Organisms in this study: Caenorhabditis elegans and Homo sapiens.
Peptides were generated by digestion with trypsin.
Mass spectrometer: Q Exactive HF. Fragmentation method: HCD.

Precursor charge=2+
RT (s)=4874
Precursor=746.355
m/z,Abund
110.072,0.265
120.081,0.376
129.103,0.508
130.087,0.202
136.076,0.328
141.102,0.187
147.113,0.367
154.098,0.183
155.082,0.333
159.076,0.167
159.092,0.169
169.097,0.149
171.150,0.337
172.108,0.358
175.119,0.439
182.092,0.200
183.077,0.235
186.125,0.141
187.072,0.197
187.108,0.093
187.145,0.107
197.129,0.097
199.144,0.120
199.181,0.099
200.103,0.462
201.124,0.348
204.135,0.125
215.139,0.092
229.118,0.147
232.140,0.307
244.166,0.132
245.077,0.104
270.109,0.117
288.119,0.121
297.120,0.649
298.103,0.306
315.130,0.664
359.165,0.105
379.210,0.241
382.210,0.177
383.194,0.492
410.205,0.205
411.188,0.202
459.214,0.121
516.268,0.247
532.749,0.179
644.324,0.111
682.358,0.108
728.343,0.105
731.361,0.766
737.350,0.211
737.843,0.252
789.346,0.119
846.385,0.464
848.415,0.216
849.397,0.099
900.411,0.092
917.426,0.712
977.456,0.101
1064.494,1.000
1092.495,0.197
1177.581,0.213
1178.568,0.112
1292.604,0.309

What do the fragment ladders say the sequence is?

Given a precursor m/z of 746.355 and a charge of 2+, the neutral mass equals 1490.695 Da.

In the y series, reading runs from the C-terminus and begins at water plus a proton (19.018):
y1 175.119: +156.101 = R
y2 232.140: +57.021 = G
y3 379.210: +147.070 = F
y4 516.268: +137.058 = H
y5 644.324: +128.056 = Q
y6 731.361: +87.037 = S
y7 846.385: +115.024 = D
y8 917.426: +71.041 = A
y9 1064.494: +147.068 = F
y10 1177.581: +113.087 = L/I
y11 1292.604: +115.023 = D
Taking the last y ion from MH+ leaves 199.10 = a gap that could be A + Q

b ladder (N-terminus first), start = proton (1.007):
b2 200.103: +199.096 = a gap that could be A + Q
b3 315.130: +115.027 = D

Reading, N- to C-terminus: <199.096>DLFADSQHFGR (unresolved stretches are given as masses). I and L are not distinguished.

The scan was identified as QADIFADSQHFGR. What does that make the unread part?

199.096: QA, 199.096 by calculation
Its calculated mass is 1490.690 Da, and the precursor gives 1490.695.

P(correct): 0.99
Peak identities: [(110.072, "imm. H"), (120.081, "imm. F"), (159.076, "int. AD-CO"), (172.108, "a(2)+"), (175.119, "y(1)+"), (182.092, "b(2)-H2O+"), (183.077, "b(2)-NH3+"), (187.072, "int. AD"), (200.103, "b(2)+"), (201.124, "int. DI-CO"), (229.118, "int. DI"), (232.140, "y(2)+"), (297.120, "b(3)-H2O+"), (298.103, "b(3)-NH3+"), (315.130, "b(3)+"), (379.210, "y(3)+"), (410.205, "b(4)-H2O+"), (411.188, "b(4)-NH3+"), (459.214, "y(8)++"), (516.268, "y(4)+"), (532.749, "y(9)++"), (644.324, "y(5)+"), (731.361, "y(6)+"), (737.350, "prec-H2O++"), (737.843, "prec-NH3++"), (846.385, "y(7)+"), (917.426, "y(8)+"), (1064.494, "y(9)+"), (1177.581, "y(10)+"), (1292.604, "y(11)+")]